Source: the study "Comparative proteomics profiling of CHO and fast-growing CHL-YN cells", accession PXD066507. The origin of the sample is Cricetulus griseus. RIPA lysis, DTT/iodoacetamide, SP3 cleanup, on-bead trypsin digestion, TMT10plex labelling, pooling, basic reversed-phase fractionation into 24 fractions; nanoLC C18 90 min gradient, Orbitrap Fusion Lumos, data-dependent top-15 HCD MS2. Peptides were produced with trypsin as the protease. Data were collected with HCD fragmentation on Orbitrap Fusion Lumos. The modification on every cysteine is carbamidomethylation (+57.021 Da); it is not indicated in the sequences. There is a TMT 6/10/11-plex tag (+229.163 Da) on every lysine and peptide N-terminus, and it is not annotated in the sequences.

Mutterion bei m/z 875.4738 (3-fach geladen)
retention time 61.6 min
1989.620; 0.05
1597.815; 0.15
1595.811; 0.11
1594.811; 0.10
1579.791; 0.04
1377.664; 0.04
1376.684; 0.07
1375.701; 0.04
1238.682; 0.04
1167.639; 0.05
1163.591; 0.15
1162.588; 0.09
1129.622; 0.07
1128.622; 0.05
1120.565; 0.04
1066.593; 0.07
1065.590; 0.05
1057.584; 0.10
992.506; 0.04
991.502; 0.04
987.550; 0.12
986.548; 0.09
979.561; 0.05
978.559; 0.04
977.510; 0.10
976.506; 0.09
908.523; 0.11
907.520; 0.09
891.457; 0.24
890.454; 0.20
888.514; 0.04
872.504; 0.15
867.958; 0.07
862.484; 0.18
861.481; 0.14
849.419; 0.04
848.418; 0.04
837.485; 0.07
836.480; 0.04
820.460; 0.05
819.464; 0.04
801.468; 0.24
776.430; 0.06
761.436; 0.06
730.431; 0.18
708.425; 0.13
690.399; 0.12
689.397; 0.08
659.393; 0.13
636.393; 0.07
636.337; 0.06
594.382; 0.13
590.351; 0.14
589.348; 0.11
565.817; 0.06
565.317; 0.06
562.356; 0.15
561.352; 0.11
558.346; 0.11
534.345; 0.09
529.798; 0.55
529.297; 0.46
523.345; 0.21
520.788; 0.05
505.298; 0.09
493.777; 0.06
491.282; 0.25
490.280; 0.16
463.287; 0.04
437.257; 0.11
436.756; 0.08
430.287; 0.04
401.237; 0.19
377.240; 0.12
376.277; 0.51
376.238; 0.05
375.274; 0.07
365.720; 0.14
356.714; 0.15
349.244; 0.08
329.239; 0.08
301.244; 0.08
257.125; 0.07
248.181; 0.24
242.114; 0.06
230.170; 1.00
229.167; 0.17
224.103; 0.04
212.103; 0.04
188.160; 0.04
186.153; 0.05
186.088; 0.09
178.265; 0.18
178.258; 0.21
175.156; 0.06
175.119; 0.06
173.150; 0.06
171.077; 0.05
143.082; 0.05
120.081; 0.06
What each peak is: 120.081 Imm-F, 230.170 whole tag, 257.125 int. AAN, 376.277 y1, 430.287 b2, 523.345 y2, 558.346 b3, 594.382 y3, 659.393 b4, 708.425 y4, 730.431 b5, 801.468 b6, 819.464 y5-NH3, 836.480 y5, 867.958 y16-H2O++, 872.504 b7, 907.520 y6, 908.523 y6 isotope, 978.559 y7, 979.561 y7 isotope, 986.548 b8, 1057.584 b9, 1065.590 y8, 1066.593 y8 isotope, 1128.622 b10
Possible identities:
#1 TVQTAAANAASTAATSAAQNAFK | 98%
Mods: only the fixed ones; Chemical formula: C106[13C]8H188N30[15N]2O38; Precursor error: +0.9 ppm; Matched intensity: 33%; Backbone bonds with an ion: 17 of 22; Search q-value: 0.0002; Neutral mass: 2623.400 Da; Residues the ladder does not order: T1-V2, S11-T15